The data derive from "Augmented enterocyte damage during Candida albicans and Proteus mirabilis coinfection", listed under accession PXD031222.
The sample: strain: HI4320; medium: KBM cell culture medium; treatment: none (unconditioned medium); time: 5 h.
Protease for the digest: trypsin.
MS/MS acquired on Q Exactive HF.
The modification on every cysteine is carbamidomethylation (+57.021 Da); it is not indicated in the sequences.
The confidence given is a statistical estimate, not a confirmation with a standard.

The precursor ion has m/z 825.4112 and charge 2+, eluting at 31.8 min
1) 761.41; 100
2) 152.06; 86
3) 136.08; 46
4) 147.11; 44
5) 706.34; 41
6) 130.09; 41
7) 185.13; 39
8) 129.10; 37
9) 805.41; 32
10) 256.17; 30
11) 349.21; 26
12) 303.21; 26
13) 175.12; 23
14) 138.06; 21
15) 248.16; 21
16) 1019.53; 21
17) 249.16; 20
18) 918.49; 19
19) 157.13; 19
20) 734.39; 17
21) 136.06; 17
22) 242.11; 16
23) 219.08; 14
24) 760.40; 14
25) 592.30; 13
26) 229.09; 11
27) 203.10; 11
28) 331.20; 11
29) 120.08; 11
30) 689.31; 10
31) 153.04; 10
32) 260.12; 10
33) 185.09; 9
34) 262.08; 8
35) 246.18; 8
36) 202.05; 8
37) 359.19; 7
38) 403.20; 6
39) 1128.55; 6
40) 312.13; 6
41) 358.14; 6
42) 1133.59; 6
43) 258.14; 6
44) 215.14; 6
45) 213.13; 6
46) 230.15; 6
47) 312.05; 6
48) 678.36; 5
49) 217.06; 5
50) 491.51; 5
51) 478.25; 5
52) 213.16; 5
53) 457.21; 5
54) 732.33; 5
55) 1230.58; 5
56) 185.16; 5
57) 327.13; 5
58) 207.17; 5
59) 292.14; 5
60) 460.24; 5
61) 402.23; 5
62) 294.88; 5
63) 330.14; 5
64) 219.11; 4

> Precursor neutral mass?
1648.808 Da, found by subtracting 1.00728 from the m/z and multiplying the difference by 2.

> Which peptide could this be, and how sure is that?
LAAM[Oxidation]NNTLVNNETTK (confident)

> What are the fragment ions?
147.11 → y1+
706.34 → y6+
130.09 → y1-NH3+
185.13 → b2+
129.10 → y1-H2O+
805.41 → y7+
256.17 → b3+
349.21 → y3+
248.16 → y2+
1019.53 → y9+
918.49 → y8+
157.13 → a2+
592.30 → y5+
331.20 → y3-H2O+
689.31 → y6-NH3+
403.20 → b4+
312.13 → internal NNT-H2O
358.14 → internal NNE
1133.59 → y10+
230.15 → y2-H2O+
478.25 → y4+
457.21 → internal VNNE
732.33 → b7+
1230.58 → y11-NH3+
460.24 → y4-H2O+
330.14 → internal NNT

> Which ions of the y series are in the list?
y1, y2, y3, y4, y5, y6, y7, y8, y9 and y10.

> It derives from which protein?
Exported protein (PMI1297, B4EVY8, Proteus mirabilis), residues 119 to 133.

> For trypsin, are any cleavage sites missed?
It has none.

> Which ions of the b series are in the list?
b2, b3, b4 and b7.